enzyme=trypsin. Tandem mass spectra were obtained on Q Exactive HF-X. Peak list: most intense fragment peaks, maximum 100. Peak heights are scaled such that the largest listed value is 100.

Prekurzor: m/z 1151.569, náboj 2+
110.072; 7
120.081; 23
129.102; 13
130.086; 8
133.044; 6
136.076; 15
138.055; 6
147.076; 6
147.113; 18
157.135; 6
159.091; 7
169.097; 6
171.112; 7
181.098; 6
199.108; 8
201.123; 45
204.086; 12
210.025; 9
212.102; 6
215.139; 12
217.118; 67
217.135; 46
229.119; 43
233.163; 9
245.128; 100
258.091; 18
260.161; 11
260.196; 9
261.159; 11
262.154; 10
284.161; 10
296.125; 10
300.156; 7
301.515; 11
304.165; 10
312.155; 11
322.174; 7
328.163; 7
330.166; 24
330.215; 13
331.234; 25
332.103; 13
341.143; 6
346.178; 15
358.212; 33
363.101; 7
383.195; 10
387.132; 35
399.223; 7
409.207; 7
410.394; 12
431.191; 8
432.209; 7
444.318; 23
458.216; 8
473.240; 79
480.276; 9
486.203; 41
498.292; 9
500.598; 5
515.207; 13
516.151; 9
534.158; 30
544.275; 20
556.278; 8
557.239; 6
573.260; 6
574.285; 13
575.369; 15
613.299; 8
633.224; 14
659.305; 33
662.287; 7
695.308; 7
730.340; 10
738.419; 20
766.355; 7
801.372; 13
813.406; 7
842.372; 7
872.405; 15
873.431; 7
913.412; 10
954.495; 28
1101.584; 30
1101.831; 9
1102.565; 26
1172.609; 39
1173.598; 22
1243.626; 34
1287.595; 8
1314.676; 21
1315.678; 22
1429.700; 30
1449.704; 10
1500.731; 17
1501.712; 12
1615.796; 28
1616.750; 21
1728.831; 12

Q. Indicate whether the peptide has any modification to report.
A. No, nothing to report.

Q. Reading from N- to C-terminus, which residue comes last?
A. K, that is, lysine.

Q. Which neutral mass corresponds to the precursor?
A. A neutral mass of 2301.123 Da follows from (m/z − 1.00728) × 2.

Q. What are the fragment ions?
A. y1+ at 147.113; y2+ at 260.196; y3+ at 331.234; y4+ at 444.318; y5+ at 575.369; y6+ at 738.419; y8+ at 954.495; y9+ at 1101.584; y10+ at 1172.609; y11+ at 1243.626; y12+ at 1314.676; y13+ at 1429.700; y14+ at 1500.731; y15+ at 1615.796; y16+ at 1728.831; b2+ at 229.119; b3+ at 330.166; b5+ at 574.285; b8+ at 873.431; y1-H2O+ at 129.102; y1-NH3+ at 130.086; b3-H2O+ at 312.155; b4-H2O+ at 409.207; b5-H2O+ at 556.278; a2+ at 201.123; IDA internal at 300.156; TPF-H2O internal at 328.163; TPF internal at 346.178; PFI internal at 358.212; PFID internal at 473.240; PFIDA internal at 544.275; PFIDAD internal at 659.305; Imm-F at 120.081; Imm-Y at 136.076; y12+ iso1 at 1315.678

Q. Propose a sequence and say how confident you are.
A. DLTPFIDADAAAFSEYMLALK (99%)

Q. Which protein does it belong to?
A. Formimidoyltransferase-cyclodeaminase (DPMN_065497, A0A9D3YTN5, Dreissena polymorpha), residues 403 to 423.